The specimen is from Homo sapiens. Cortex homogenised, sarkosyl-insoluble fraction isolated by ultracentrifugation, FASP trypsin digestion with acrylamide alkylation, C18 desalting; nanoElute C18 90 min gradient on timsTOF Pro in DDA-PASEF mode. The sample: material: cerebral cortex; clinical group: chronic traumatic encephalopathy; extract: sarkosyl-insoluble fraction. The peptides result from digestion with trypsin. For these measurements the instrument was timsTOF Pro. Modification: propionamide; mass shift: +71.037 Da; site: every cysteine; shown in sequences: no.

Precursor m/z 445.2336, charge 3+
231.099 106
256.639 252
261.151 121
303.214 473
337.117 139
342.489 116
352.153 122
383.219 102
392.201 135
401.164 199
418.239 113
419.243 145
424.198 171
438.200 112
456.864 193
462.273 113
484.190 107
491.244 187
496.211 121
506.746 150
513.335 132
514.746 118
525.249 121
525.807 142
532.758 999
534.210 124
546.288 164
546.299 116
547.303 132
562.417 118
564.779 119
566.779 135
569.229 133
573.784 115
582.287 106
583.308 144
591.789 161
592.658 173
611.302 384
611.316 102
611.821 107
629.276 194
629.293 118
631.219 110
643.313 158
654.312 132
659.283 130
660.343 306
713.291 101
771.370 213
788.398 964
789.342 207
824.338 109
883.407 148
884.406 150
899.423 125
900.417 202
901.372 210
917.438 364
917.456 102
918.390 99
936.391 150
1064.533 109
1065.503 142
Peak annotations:
ion	m/z
y2	303.214
y3	418.239
y8++	532.758
b5	546.288
y4	546.299
y9-NH3++	573.784
y9++	582.287
y5-NH3	643.313
y5	660.343
b7-NH3	771.370
b7	788.398
b8-NH3	899.423
y7-NH3	900.417
y7	917.438
y8	1064.533
Top candidate: LGVFEQNQDRK (near certain)
Chemical formula: C57H92N18O19
Monoisotopic mass: 1332.6786 Da
Error: +0.3 ppm
Explained intensity: 39%
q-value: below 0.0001
Protein's organism: Homo sapiens
Termini: one end was not made by the enzyme
Order not fixed by the main ion series: L1-G2, R10-K11